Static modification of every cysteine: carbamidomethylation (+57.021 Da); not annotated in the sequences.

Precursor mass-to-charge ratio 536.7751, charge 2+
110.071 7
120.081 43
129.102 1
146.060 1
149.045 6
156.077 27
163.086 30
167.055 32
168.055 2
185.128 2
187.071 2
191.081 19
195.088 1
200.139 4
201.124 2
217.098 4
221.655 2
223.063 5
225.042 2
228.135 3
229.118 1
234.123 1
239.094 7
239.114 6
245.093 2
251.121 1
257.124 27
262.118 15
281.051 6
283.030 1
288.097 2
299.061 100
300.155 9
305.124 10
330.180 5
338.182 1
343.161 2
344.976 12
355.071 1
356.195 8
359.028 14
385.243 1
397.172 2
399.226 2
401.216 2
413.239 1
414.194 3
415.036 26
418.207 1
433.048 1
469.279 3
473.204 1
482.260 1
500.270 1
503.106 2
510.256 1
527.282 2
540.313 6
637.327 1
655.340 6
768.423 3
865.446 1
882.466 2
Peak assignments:
immonium H	110.071
immonium F	120.081
y1	156.077
a1	163.086
AL internal	185.128
DA internal	187.071
b1	191.081
NL-CO internal	200.139
VT internal	201.124
NL internal	228.135
LD internal	229.118
y2-H2O	239.114
y2	257.124
b2-NH3	288.097
LDA internal	300.155
b2	305.124
y3-H2O	338.182
NLD internal	343.161
y3	356.195
ALVT internal	385.243
DALV internal	399.226
LDAL internal	413.239
NLDA internal	414.194
b3	418.207
y4	469.279
y5	540.313
y6-H2O	637.327
y6	655.340
y7	768.423
y8-NH3	865.446
y8	882.466
Candidate: [+43.0058]-FNLDALVTH
ID confidence: very high
Molecular formula: C48H73N13O15 | Calculated mass: 1071.5349 Da | Intensity explained: 48% | Species: Homo sapiens

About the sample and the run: The sample is from Homo sapiens. The fragments were produced by HCD.